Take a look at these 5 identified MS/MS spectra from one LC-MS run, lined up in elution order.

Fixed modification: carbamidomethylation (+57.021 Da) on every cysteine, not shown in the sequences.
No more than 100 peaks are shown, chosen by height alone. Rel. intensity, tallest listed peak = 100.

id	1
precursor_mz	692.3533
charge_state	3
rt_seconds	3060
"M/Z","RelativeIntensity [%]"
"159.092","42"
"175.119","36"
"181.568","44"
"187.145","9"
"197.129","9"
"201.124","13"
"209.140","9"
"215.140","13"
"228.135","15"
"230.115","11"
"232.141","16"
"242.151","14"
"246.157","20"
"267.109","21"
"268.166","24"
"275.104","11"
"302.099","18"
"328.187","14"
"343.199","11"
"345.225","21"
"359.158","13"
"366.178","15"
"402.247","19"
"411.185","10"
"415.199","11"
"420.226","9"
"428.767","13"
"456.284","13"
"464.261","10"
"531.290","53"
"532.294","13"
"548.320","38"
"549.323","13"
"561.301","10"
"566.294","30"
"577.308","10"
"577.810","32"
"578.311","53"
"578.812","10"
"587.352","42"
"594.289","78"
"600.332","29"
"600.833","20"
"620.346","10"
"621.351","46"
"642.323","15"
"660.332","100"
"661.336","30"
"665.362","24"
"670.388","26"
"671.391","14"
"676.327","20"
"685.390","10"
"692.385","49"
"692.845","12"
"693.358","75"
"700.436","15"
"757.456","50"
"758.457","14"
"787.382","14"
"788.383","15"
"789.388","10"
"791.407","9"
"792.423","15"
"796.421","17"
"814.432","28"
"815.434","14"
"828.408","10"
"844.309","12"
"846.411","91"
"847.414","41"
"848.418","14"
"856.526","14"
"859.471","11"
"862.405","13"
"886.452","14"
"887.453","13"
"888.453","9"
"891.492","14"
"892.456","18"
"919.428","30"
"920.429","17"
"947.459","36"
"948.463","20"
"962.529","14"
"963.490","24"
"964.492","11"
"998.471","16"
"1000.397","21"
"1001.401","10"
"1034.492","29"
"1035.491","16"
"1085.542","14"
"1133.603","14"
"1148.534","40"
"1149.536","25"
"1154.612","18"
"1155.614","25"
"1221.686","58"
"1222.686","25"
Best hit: LTAK(ac)TQEINSTWEEK(ac)GR
Posterior probability: 90%
Runners-up: -
Annotated peaks:
  175.119 y1
  232.141 y2
  402.247 y3
  531.290 y4
  660.332 y5
  846.411 y6
  947.459 y7
  1034.492 y8
  1148.534 y9
  215.140 b2
  456.284 b4
  685.390 b6
  343.199 b6++
  814.432 b7
  464.261 b8++
  642.323 y5-H2O
  828.408 y6-H2O
  415.199 y6-NH3++
  197.129 b2-H2O
  268.166 b3-H2O
  796.421 b7-H2O
  187.145 a2
  359.158 TQE internal
  159.092 imm(W)
  532.294 y4 isotope
  661.336 y5 isotope
  815.434 b7 isotope
  847.414 y6 isotope
  848.418 y6 2nd isotope
  948.463 y7 isotope
  1035.491 y8 isotope
  1149.536 y9 isotope

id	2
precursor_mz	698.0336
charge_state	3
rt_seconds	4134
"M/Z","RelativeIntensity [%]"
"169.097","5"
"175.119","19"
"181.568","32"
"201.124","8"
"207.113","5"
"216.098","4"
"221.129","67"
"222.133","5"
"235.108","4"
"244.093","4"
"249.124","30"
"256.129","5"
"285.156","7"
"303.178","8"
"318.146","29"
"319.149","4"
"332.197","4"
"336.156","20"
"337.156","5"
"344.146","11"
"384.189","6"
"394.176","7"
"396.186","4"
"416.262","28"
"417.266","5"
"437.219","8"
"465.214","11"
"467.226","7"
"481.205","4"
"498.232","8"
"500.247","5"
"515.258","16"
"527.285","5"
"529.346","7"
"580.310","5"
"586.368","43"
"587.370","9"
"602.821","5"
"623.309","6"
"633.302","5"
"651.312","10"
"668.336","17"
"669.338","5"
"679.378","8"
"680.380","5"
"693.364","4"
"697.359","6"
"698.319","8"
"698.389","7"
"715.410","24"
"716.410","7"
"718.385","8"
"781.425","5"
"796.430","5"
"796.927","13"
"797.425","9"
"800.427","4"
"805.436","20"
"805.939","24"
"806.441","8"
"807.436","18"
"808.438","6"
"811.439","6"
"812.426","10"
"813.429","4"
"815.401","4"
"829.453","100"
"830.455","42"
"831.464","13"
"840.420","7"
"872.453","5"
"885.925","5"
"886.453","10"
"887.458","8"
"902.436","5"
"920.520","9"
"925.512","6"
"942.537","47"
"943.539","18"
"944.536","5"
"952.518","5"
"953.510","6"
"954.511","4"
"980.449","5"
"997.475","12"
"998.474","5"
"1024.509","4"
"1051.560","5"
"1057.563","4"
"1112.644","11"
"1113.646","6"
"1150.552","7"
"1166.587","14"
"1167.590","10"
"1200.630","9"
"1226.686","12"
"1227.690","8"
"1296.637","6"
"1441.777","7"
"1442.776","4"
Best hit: TFSFPASQNK(ac)INEGILQR
Posterior probability: 99%
Runners-up: -
Annotated peaks:
  175.119 y1
  303.178 y2
  416.262 y3
  529.346 y4
  586.368 y5
  715.410 y6
  829.453 y7
  942.537 y8
  1112.644 y9
  1226.686 y10
  1441.777 y12
  805.436 y14++
  249.124 b2
  336.156 b3
  651.312 b6
  980.449 b9
  1150.552 b10
  811.439 y7-H2O
  812.426 y7-NH3
  925.512 y8-NH3
  796.430 y14-H2O++
  796.927 y14-NH3++
  318.146 b3-H2O
  465.214 b4-H2O
  633.302 b6-H2O
  886.453 b16-H2O++
  221.129 a2
  169.097 PA internal
  207.113 FS-CO internal
  216.098 SQ internal
  235.108 FS internal
  244.093 NE internal
  256.129 PAS internal
  285.156 NK(ac) internal
  384.189 PASQ internal
  498.232 PASQN internal
  500.247 SQNK(ac) internal
  527.285 K(ac)INE internal
  668.336 PASQNK(ac) internal
  222.133 a2 isotope
  319.149 b3-H2O isotope
  337.156 b3 isotope
  417.266 y3 isotope
  587.370 y5 isotope
  669.338 PASQNK(ac) internal isotope
  716.410 y6 isotope
  797.425 y14-NH3++ isotope
  805.939 y14++ isotope
  806.441 y14++ 2nd isotope
  813.429 y7-NH3 isotope
  830.455 y7 isotope
  831.464 y7 2nd isotope
  943.539 y8 isotope
  944.536 y8 2nd isotope
  1113.646 y9 isotope
  1227.690 y10 isotope
  1442.776 y12 isotope

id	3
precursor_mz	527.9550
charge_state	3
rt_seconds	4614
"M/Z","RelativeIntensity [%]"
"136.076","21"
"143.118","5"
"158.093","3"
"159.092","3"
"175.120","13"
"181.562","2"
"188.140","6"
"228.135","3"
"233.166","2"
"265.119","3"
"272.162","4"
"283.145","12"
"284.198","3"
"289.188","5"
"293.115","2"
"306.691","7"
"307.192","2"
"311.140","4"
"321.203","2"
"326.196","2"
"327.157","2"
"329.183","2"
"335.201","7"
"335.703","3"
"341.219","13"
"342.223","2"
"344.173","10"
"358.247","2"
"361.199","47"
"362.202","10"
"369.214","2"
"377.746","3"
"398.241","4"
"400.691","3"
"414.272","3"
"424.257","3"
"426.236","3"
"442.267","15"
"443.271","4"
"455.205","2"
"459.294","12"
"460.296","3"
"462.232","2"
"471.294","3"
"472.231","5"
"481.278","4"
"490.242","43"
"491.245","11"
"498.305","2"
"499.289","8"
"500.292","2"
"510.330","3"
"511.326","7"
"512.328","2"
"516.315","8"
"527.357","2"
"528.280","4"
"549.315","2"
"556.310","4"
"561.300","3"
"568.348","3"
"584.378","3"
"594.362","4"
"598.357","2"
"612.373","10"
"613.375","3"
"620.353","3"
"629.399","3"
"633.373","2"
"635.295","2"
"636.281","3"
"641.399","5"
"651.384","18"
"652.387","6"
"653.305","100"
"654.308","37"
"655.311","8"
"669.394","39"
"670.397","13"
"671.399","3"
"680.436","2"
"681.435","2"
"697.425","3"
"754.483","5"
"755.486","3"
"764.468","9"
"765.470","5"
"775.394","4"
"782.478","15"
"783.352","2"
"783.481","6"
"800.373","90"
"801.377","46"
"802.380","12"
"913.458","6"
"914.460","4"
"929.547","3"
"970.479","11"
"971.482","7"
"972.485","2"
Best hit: TGLK(ac)K(ac)GLFYEWR
Posterior probability: 85%
Runners-up: other [15%]
Annotated peaks:
  175.120 y1
  361.199 y2
  490.242 y3
  653.305 y4
  327.157 y4++
  800.373 y5
  400.691 y5++
  913.458 y6
  970.479 y7
  272.162 b3
  442.267 b4
  612.373 b5
  306.691 b5++
  669.394 b6
  335.201 b6++
  782.478 b7
  929.547 b8
  158.093 y1-NH3
  344.173 y2-NH3
  472.231 y3-H2O
  635.295 y4-H2O
  636.281 y4-NH3
  783.352 y5-NH3
  424.257 b4-H2O
  594.362 b5-H2O
  651.384 b6-H2O
  326.196 b6-H2O++
  764.468 b7-H2O
  414.272 a4
  584.378 a5
  641.399 a6
  754.483 a7
  228.135 K(ac)G internal
  265.119 YE-CO internal
  283.145 FY-CO internal
  284.198 LK(ac) internal
  293.115 YE internal
  311.140 FY internal
  341.219 K(ac)K(ac) internal
  398.241 K(ac)K(ac)G internal
  511.326 GLK(ac)K(ac) internal
  136.076 imm(Y)
  143.118 imm(K(ac))
  159.092 imm(W)
  307.192 b5++ isotope
  335.703 b6++ isotope
  342.223 K(ac)K(ac) internal isotope
  362.202 y2 isotope
  443.271 b4 isotope
  491.245 y3 isotope
  512.328 GLK(ac)K(ac) internal isotope
  613.375 b5 isotope
  652.387 b6-H2O isotope
  654.308 y4 isotope
  655.311 y4 2nd isotope
  670.397 b6 isotope
  671.399 b6 2nd isotope
  755.486 a7 isotope
  765.470 b7-H2O isotope
  783.481 b7 isotope
  801.377 y5 isotope
  802.380 y5 2nd isotope
  914.460 y6 isotope
  971.482 y7 isotope
  972.485 y7 2nd isotope

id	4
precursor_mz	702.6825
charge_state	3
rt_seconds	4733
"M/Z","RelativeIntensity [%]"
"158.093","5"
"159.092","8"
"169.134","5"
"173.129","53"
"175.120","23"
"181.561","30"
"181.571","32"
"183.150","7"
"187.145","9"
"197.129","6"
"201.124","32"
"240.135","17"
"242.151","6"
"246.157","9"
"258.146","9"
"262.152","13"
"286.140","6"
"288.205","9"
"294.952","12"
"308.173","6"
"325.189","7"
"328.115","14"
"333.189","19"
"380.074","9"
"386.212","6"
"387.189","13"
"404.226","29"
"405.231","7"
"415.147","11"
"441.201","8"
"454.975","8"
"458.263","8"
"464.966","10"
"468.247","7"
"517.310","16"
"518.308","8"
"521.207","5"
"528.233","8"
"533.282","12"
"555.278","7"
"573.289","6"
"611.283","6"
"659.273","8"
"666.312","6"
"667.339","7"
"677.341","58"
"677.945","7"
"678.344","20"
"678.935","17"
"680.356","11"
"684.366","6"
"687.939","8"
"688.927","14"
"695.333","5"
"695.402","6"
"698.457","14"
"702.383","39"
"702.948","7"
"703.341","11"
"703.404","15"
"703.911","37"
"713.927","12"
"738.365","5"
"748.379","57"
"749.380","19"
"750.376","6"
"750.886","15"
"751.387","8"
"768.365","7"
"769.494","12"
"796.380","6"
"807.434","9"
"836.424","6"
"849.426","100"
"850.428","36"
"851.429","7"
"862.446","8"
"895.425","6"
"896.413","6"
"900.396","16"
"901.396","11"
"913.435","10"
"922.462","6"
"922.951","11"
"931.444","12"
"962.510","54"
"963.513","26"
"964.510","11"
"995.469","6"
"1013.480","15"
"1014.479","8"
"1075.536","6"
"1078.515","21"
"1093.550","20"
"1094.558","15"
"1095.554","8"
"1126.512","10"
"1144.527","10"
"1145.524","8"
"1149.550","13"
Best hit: TVEGVSPDDLMLTACLAASR
Posterior probability: 99%
Runners-up: -
Annotated peaks:
  175.120 y1
  262.152 y2
  333.189 y3
  404.226 y4
  517.310 y5
  677.341 y6
  748.379 y7
  849.426 y8
  962.510 y9
  1093.550 y10
  201.124 b2
  387.189 b4
  573.289 b6
  900.396 b9
  1013.480 b10
  1144.527 b11
  158.093 y1-NH3
  386.212 y4-H2O
  1075.536 y10-H2O
  468.247 b5-H2O
  555.278 b6-H2O
  995.469 b10-H2O
  1126.512 b11-H2O
  173.129 a2
  286.140 VEG internal
  328.115 PDD internal
  415.147 SPDD internal
  441.201 PDDL internal
  405.231 y4 isotope
  518.308 y5 isotope
  678.344 y6 isotope
  749.380 y7 isotope
  850.428 y8 isotope
  851.429 y8 2nd isotope
  901.396 b9 isotope
  963.513 y9 isotope
  964.510 y9 2nd isotope
  1014.479 b10 isotope
  1094.558 y10 isotope
  1095.554 y10 2nd isotope
  1145.524 b11 isotope

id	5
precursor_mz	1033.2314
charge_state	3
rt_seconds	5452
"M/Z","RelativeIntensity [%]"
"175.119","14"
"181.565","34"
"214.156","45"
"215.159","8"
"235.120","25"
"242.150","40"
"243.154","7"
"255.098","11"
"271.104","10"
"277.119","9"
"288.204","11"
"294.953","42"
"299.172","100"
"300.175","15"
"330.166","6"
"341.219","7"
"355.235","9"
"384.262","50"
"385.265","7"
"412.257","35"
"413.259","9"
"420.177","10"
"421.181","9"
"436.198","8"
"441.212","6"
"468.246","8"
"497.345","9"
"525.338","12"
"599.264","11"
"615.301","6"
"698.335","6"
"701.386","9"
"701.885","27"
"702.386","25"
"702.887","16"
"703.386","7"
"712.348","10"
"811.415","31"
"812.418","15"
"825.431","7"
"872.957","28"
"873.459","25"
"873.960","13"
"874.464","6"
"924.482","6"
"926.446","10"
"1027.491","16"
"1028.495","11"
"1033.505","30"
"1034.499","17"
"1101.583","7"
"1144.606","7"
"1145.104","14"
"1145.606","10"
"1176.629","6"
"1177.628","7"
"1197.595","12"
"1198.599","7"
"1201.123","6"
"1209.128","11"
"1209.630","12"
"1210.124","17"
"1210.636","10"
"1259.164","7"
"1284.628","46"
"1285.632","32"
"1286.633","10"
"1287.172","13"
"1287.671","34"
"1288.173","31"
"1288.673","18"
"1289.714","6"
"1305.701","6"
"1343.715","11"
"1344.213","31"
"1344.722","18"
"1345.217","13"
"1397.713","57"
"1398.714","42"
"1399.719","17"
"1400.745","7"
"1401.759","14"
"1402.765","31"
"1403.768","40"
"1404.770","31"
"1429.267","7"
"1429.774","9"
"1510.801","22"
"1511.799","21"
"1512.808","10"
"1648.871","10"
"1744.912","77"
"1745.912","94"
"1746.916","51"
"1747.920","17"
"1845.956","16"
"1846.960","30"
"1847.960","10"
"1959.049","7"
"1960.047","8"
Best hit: K(ac)AGLLGVESIELTPHIISK(ac)TDVLYCTR
Posterior probability: 90%
Runners-up: -
Annotated peaks:
  175.119 y1
  436.198 y3
  599.264 y4
  712.348 y5
  811.415 y6
  926.446 y7
  1027.491 y8
  1197.595 y9
  1284.628 y10
  1397.713 y11
  1510.801 y12
  1744.912 y14
  872.957 y14++
  1845.956 y15
  1959.049 y16
  1144.606 y19++
  1209.128 y20++
  1287.172 y22++
  1343.715 y23++
  242.150 b2
  299.172 b3
  412.257 b4
  525.338 b5
  341.219 b7++
  1402.765 b25-H2O++
  214.156 a2
  384.262 a4
  497.345 a5
  235.120 PH internal
  330.166 ESI internal
  355.235 AGLL internal
  215.159 a2 isotope
  243.154 b2 isotope
  300.175 b3 isotope
  385.265 a4 isotope
  413.259 b4 isotope
  812.418 y6 isotope
  873.459 y14++ isotope
  873.960 y14++ 2nd isotope
  874.464 y14++ 3rd isotope
  1028.495 y8 isotope
  1145.104 y19++ isotope
  1145.606 y19++ 2nd isotope
  1198.599 y9 isotope
  1209.630 y20++ isotope
  1210.124 y20++ 2nd isotope
  1210.636 y20++ 3rd isotope
  1285.632 y10 isotope
  1286.633 y10 2nd isotope
  1287.671 y22++ isotope
  1288.173 y22++ 2nd isotope
  1288.673 y22++ 3rd isotope
  1344.213 y23++ isotope
  1344.722 y23++ 2nd isotope
  1345.217 y23++ 3rd isotope
  1398.714 y11 isotope
  1399.719 y11 2nd isotope
  1511.799 y12 isotope
  1512.808 y12 2nd isotope
  1745.912 y14 isotope
  1746.916 y14 2nd isotope
  1747.920 y14 3rd isotope
  1846.960 y15 isotope
  1847.960 y15 2nd isotope
  1960.047 y16 isotope

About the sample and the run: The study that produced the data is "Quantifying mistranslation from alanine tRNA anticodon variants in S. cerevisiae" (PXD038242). The sample material stems from Saccharomyces cerevisiae. Conditions of this sample: material: cells; medium: medium lacking leucine and uracil. Enzyme: trypsin. Precursors were fragmented using HCD; instrument: Orbitrap Eclipse.